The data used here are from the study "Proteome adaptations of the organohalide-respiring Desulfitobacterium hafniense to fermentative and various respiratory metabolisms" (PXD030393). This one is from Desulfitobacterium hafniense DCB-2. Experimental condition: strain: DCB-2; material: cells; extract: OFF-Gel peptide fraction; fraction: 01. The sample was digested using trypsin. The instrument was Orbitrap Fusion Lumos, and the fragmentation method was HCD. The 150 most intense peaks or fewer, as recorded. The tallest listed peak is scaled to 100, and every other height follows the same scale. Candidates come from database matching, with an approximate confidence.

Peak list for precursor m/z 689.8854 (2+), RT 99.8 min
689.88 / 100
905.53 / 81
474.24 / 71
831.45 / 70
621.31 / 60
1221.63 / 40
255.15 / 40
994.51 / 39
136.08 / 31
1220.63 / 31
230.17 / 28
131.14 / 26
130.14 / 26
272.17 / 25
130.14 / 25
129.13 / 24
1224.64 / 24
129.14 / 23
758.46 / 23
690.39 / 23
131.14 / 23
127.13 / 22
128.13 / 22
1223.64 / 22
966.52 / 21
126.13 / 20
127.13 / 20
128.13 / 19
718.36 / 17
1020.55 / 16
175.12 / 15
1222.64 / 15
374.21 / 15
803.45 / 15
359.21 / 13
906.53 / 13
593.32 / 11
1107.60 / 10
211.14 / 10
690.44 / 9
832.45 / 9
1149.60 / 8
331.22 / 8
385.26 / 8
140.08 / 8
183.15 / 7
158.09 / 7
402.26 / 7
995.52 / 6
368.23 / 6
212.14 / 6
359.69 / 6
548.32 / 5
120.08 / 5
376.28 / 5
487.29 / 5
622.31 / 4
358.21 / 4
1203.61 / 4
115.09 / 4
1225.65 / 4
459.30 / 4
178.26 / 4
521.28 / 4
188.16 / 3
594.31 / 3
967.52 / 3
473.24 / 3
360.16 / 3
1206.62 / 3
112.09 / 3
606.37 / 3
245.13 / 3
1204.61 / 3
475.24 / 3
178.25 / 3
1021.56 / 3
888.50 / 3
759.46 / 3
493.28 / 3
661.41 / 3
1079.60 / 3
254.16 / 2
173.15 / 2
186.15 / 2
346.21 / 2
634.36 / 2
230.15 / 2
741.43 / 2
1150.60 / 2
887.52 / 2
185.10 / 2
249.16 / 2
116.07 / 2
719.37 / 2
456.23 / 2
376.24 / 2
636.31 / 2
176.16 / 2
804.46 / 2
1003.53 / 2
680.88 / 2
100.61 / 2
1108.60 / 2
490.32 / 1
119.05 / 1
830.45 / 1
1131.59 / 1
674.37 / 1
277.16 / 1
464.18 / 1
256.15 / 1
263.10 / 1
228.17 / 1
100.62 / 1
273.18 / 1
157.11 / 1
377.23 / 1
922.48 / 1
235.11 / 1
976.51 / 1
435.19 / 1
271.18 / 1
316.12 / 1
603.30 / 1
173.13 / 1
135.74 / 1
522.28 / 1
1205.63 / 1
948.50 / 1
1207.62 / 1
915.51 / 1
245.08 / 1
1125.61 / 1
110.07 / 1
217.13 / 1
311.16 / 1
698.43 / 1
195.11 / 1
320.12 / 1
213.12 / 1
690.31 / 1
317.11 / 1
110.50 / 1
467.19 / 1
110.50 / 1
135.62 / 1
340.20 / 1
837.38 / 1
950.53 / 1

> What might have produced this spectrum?
- [+229.1629]-EDFPLYLPR	99%

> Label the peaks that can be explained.
immonium R-17 (112.09), immonium F (120.08), reporter (126.13), reporter (127.13), reporter (127.13), reporter (128.13), reporter (128.13), reporter (129.13), reporter (129.14), reporter (130.14), reporter (130.14), reporter (131.14), reporter (131.14), immonium Y (136.08), y1-18 (157.11), y1-17 (158.09), y1 (175.12), int PL-28 (183.15), int PL (211.14), int FP-28 (217.13), whole tag (230.17), int DF-28 (235.11), int FP (245.13), int LY-28 (249.16), y2-18 (254.16), y2-17 (255.15), y2-17 iso1 (256.15), int DF (263.10), y2 (272.17), y2 iso1 (273.18), int LY (277.16), a1 (331.22), int FPL (358.21), b1 (359.21), int DFP (360.16), y3-17 (368.23), int PLY (374.21), y3 (385.26), b2-18 (456.23), int DFPL (473.24), b2 (474.24), b2 iso1 (475.24), int PLYL (487.29), int FPLY (521.28), int FPLY iso1 (522.28), y4 (548.32), a3 (593.32), b3-18 (603.30), b3 (621.31), b3 iso1 (622.31), y5 (661.41), precursor-18^2+ (680.88), precursor^2+ (689.88), precursor^2+ iso1 (690.39), b4 (718.36), b4 iso1 (719.37), y6-17 (741.43), y6 (758.46), y6 iso1 (759.46), a5 (803.45), a5 iso1 (804.46), b5 (831.45), b5 iso1 (832.45), y7-17 (888.50), y7 (905.53), y7 iso1 (906.53), a6 (966.52), a6 iso1 (967.52), b6-18 (976.51), b6 (994.51), b6 iso1 (995.52), y8-17 (1003.53), y8 (1020.55), y8 iso1 (1021.56), a7 (1079.60), b7 (1107.60), b7 iso1 (1108.60)

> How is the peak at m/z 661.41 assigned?
It is y5 at m/z 661.41: the last 5 residues (LYLPR), charge 1+.

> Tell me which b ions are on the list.
b1, b2, b3, b4, b5, b6 and b7.

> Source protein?
Methyltransferase domain-containing protein (Dhaf_4259, B8FUJ4), residues 211 to 219.